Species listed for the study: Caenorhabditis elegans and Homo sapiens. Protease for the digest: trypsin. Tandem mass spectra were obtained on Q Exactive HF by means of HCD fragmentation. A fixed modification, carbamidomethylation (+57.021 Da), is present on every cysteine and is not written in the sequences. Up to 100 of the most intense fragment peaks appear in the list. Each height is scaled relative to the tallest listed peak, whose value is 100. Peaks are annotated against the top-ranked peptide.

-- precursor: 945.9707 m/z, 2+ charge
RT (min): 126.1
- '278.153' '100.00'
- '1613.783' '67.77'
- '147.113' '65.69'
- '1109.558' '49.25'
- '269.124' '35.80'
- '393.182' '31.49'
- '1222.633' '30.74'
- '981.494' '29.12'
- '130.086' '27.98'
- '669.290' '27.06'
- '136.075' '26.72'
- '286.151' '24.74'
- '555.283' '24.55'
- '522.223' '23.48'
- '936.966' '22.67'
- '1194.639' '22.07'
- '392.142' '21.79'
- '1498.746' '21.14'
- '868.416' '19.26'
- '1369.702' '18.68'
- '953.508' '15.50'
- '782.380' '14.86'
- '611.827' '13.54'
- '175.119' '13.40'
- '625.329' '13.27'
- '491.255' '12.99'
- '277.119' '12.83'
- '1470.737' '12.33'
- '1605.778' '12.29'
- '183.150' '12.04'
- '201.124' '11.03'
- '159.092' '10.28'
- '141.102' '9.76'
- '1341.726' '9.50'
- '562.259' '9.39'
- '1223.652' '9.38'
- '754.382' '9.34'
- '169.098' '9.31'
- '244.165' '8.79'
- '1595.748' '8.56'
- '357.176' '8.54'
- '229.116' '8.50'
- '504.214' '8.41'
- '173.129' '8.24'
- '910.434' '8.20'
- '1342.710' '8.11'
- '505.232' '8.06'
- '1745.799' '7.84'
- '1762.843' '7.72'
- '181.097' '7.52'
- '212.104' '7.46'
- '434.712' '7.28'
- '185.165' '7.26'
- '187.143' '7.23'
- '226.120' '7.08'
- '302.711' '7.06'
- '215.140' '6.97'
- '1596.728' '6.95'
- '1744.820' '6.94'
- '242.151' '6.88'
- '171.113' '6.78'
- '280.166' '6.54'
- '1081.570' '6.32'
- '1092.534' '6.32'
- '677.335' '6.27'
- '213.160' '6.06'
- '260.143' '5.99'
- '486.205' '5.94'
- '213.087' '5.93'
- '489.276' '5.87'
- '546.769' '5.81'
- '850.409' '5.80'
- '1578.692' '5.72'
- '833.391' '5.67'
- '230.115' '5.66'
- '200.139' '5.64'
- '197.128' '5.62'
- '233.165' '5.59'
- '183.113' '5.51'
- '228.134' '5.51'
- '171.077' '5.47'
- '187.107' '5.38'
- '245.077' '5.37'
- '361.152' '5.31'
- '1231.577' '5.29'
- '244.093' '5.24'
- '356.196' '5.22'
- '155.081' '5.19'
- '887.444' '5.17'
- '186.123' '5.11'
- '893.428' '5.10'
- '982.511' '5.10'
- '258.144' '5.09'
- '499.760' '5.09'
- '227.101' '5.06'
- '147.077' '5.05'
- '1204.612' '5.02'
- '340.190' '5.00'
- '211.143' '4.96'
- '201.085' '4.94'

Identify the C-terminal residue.
K, that is, lysine.

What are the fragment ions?
130.086 y1-NH3; 147.113 y1; 183.150 int. PI-CO; 200.139 int. NI-CO; 211.143 int. PI; 228.134 int. NI; 242.151 int. IQ; 244.093 int. EN; 245.077 int. ED; 260.143 y2-H2O; 269.124 b2-NH3; 277.119 int. FE; 278.153 y2; 286.151 b2; 357.176 int. ENI; 392.142 int. FED; 393.182 y3; 434.712 b7(2+); 491.255 b8(2+); 504.214 y4-H2O; 505.232 int. LFED; 522.223 y4; 546.769 b9-NH3(2+); 555.283 b9(2+); 611.827 b10(2+); 625.329 b5; 669.290 y5; 782.380 y6; 850.409 b7-H2O; 868.416 b7; 910.434 y7; 936.966 parent-H2O(2+); 953.508 a8; 981.494 b8; 1081.570 a9; 1092.534 b9-NH3; 1109.558 b9; 1222.633 b10; 1369.702 b11; 1498.746 b12; 1605.778 y13; 1613.783 b13; 1744.820 b14

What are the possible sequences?
ERPIEENIQLFEDMK - 99%

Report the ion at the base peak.
The ion y2 accounts for m/z 278.153: the last 2 residues (MK), charge 1+.

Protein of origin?
Probable glutamine--tRNA ligase (qars-1, O62431, Caenorhabditis elegans), residues 383 to 397.